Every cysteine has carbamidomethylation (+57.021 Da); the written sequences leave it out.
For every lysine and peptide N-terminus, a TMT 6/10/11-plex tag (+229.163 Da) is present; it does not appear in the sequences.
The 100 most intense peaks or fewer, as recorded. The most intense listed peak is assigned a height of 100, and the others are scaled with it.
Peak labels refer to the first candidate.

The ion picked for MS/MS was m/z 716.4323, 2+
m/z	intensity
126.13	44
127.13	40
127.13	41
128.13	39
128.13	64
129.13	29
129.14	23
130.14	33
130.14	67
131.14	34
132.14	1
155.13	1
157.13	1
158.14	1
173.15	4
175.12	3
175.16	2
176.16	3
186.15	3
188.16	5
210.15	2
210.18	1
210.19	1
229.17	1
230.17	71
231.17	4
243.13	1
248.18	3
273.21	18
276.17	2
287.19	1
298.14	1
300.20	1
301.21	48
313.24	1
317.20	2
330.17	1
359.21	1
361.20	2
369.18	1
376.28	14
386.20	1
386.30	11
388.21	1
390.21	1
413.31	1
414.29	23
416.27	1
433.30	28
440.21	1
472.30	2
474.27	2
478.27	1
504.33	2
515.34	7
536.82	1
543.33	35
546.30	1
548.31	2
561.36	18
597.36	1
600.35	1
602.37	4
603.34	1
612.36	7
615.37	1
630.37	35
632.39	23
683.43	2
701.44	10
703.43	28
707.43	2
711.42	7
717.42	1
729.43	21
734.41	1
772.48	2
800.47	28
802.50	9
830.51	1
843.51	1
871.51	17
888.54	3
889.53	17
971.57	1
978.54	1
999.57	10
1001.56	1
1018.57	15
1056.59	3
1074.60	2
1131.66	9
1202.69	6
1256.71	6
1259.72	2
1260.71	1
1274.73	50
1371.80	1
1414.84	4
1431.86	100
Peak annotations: 376.28 = y1 +K, 433.30 = y2 +G, 561.36 = y3 +Q, 632.39 = y4 +A, 703.43 = y5 +A, 802.50 = y6 +V, 889.53 = y7 +S, 1018.57 = y8 +E, 1131.66 = y9 +I, 301.21 = b1 +A, 414.29 = b2 +I, 543.33 = b3 +E, 630.37 = b4 +S, 729.43 = b5 +V, 800.47 = b6 +A, 871.51 = b7 +A, 999.57 = b8 +Q, 1056.59 = b9 +G, 416.27 = y2-NH3, 615.37 = y4-NH3, 612.36 = b4-H2O, 711.42 = b5-H2O, 273.21 = a1, 386.30 = a2, 515.34 = a3, 602.37 = a4, 701.44 = a5, 772.48 = a6, 843.51 = a7, 971.57 = a8, 707.43 = precursor-H2O++, 1431.86 = precursor, 243.13 = int(IE), 330.17 = int(IES), 230.17 = whole tag, 126.13 = reporter ion, 127.13 = reporter ion, 127.13 = reporter ion, 128.13 = reporter ion, 128.13 = reporter ion, 129.13 = reporter ion, 129.14 = reporter ion, 130.14 = reporter ion, 130.14 = reporter ion, 131.14 = reporter ion, 132.14 = reporter ion isotope, 231.17 = whole tag isotope
Sequences that fit:
#1 AIESVAAQGK, 99%
Theoretical neutral mass: 1430.8499 Da | Error: +0.1 ppm | Matched intensity: 88%

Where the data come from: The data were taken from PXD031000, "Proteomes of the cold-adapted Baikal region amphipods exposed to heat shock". Recorded for this sample: organism: Eulimnogammarus verrucosus; material: whole body; mixed conditions: heat shock (24.6 °C, 24 h), control 6 °C before and after exposition, pooled reference. Protease for the digest: trypsin. Instrument for these spectra: Q Exactive. Fragment peaks have been charge-reduced to 1+ wherever their charge could be determined.